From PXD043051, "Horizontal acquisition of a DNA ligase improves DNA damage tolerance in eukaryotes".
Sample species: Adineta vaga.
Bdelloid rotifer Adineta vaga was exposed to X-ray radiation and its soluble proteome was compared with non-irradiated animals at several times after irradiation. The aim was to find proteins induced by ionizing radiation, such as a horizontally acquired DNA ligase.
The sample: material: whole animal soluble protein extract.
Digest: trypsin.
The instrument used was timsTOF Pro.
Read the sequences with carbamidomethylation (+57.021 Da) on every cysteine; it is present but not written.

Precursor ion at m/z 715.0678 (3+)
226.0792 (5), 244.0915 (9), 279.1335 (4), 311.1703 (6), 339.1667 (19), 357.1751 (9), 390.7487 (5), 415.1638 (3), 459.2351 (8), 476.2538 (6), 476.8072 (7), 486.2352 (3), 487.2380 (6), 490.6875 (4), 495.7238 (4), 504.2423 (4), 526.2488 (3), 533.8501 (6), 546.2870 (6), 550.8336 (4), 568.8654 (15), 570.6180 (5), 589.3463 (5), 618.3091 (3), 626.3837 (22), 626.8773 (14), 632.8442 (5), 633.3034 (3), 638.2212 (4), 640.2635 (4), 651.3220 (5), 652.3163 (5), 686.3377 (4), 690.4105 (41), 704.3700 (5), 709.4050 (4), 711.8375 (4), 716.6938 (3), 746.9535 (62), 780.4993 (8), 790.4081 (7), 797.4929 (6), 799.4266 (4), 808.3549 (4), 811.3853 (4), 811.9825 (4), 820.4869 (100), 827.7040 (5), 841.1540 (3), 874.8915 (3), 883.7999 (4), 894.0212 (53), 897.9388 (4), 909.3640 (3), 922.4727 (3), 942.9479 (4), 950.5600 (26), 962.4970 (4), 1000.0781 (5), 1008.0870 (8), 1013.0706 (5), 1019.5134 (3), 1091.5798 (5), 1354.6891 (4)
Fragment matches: {"226.08": "b2-H2O", "244.09": "b2", "339.17": "b3-H2O", "357.18": "b3", "476.25": "a4", "476.81": "y8 2+", "486.24": "b4-H2O", "504.24": "b4", "568.87": "y10 2+", "626.38": "y11 2+", "633.30": "b5-H2O", "651.32": "b5", "690.41": "y12 2+", "709.41": "p-NH3 3+", "746.95": "y13 2+", "811.98": "y14-NH3 2+", "820.49": "y14 2+", "894.02": "y15 2+", "950.56": "y16 2+"}
Best match: ENLFFLQDALRPALLNIR
Certainty: 90%
Modifications: none | Monoisotopic mass: 2142.1950 Da | Explained intensity: 65% | Backbone bonds with an ion: 8 of 17 | Order not fixed by the main ion series: E1-N2, A9-L10, R11-R18